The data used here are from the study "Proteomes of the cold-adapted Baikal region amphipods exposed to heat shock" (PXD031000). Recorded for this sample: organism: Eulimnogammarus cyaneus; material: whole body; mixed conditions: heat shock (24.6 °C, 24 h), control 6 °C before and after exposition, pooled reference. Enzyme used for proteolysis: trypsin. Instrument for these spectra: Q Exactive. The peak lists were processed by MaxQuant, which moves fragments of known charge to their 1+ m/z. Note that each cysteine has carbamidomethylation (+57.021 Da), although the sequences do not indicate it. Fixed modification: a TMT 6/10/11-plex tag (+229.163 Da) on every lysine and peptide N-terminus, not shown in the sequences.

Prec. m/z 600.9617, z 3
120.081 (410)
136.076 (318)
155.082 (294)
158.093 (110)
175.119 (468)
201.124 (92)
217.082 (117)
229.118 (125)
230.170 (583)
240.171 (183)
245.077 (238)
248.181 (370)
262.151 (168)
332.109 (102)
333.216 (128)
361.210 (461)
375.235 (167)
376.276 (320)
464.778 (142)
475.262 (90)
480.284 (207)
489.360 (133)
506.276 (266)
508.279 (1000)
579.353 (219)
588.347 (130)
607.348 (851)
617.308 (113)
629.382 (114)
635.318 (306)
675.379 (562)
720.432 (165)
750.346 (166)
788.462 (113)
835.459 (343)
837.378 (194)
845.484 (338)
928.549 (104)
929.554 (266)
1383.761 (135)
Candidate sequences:
#1 MFVLDESDEMLSR	0.99
Modified residues: only the fixed ones; Explained intensity: 66%; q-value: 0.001; Residues the ladder does not order: none
Peak labels:
m/z 120.081: immonium F
m/z 158.093: y1-NH3+
m/z 175.119: y1+
m/z 201.124: int(LS)
m/z 217.082: int(ES)
m/z 229.118: int(LD)
m/z 230.170: cleaved tag
m/z 245.077: int(DE)
m/z 262.151: y2+
m/z 332.109: int(DES)
m/z 333.216: a1+
m/z 361.210: b1+
m/z 375.235: y3+
m/z 480.284: a2+
m/z 506.276: y4+
m/z 508.279: b2+
m/z 579.353: a3+
m/z 607.348: b3+
m/z 617.308: y5-H2O+
m/z 635.318: y5+
m/z 720.432: b4+
m/z 750.346: y6+
m/z 835.459: b5+
m/z 837.378: y7+